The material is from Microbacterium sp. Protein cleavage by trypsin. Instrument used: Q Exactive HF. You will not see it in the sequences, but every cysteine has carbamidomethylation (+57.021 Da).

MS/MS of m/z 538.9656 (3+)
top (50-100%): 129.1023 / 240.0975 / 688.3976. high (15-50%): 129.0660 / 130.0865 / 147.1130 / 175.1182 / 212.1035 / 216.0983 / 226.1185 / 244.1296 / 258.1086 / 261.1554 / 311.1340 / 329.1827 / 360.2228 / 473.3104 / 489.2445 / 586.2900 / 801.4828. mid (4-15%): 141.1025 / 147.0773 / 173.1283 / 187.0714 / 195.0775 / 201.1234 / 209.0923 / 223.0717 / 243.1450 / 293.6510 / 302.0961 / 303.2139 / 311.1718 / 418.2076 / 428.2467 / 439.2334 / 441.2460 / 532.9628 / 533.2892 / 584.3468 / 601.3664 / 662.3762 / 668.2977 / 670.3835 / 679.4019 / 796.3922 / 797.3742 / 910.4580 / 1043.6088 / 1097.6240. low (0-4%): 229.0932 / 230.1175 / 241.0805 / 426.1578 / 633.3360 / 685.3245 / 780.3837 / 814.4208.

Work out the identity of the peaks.
129.1023 [y1-H2O], 240.0975 [b2-H2O], 688.3976 [y6], 261.1554 [y2], 147.1130 [y1], 130.0865 [y1-NH3], 360.2228 [y3], 244.1296 [y2-NH3], 473.3104 [y4], 258.1086 [b2], 311.1340 [b3-H2O], 216.0983 [internal SQ], 801.4828 [y7], 329.1827 [internal LSQ], 796.3922 [b7-H2O], 243.1450 [y2-H2O], 532.9628 [precursor-H2O 3+], 201.1234 [internal LS], 910.4580 [b8-NH3], 670.3835 [y6-H2O], 173.1283 [internal LS-CO], 601.3664 [y5], 668.2977 [b6-H2O], 533.2892 [precursor-NH3 3+], 584.3468 [y5-NH3], 797.3742 [b7-NH3], 311.1718 [internal LSQ-H2O], 187.0714 [internal AD], 1043.6088 [y9], 426.1578 [b4-H2O], 241.0805 [b2-NH3]

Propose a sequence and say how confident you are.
{"EQADKNKLSQIVNK": "very strong"}

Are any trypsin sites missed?
The chain stayed uncut after K5 and K7, which makes 2.

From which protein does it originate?
DNA-directed RNA polymerase subunit beta' (rpoC, A0AAJ5VCT3, Microbacterium maritypicum), residues 669 to 682.

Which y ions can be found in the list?
y1, y2, y3, y4, y5, y6, y7 and y9.